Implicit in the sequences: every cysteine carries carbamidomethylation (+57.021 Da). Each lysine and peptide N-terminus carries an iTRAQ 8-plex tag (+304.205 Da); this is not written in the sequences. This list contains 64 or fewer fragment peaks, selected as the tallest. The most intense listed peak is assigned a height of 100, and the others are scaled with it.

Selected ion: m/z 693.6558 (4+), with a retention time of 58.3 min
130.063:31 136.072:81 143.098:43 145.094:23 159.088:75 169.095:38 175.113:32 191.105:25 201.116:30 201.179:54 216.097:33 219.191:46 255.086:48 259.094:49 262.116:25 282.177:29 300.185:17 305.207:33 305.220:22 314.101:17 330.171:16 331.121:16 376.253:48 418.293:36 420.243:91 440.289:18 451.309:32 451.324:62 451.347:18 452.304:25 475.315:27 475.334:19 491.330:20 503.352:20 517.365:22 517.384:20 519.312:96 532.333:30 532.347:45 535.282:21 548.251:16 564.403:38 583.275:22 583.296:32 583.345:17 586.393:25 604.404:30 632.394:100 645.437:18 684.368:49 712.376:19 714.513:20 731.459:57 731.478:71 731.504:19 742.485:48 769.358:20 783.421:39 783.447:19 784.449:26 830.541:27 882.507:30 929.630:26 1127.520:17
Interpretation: DVLVVVDSQDYPALLEFLK - good
Modified residues: only the fixed ones; Formula: C115[13C]14H207N27[15N]2O37; Backbone bonds with an ion: 7 of 18
Peaks accounted for:
130.063 31 none
136.072 81 none
143.098 43 none
145.094 23 none
159.088 75 none
169.095 38 none
175.113 32 none
191.105 25 none
201.116 30 none
201.179 54 none
216.097 33 none
219.191 46 none
255.086 48 none
259.094 49 none
262.116 25 none
282.177 29 none
300.185 17 none
305.207 33 none
305.220 22 none
314.101 17 none
330.171 16 none
331.121 16 none
376.253 48 none
418.293 36 none
420.243 91 b1
440.289 18 none
451.309 32 none
451.324 62 y1
451.347 18 none
452.304 25 none
475.315 27 none
475.334 19 none
491.330 20 none
503.352 20 none
517.365 22 none
517.384 20 none
519.312 96 b2
532.333 30 none
532.347 45 none
535.282 21 none
548.251 16 none
564.403 38 y2
583.275 22 none
583.296 32 none
583.345 17 none
586.393 25 none
604.404 30 a3
632.394 100 b3
645.437 18 none
684.368 49 none
712.376 19 none
714.513 20 none
731.459 57 b4
731.478 71 none
731.504 19 none
742.485 48 none
769.358 20 none
783.421 39 none
783.447 19 none
784.449 26 none
830.541 27 b5
882.507 30 none
929.630 26 none
1127.520 17 none

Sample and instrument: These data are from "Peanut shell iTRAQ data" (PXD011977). Source species: Arachis hypogaea. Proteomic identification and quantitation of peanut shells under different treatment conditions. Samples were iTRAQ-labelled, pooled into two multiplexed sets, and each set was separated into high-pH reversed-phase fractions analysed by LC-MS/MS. Conditions of this sample: run type: fraction series; material: shell; extract: high-pH reversed-phase peptide fraction; itraq channels: mixed treatment conditions. Enzymatic digestion was performed using trypsin. The instrument used was TripleTOF 5600.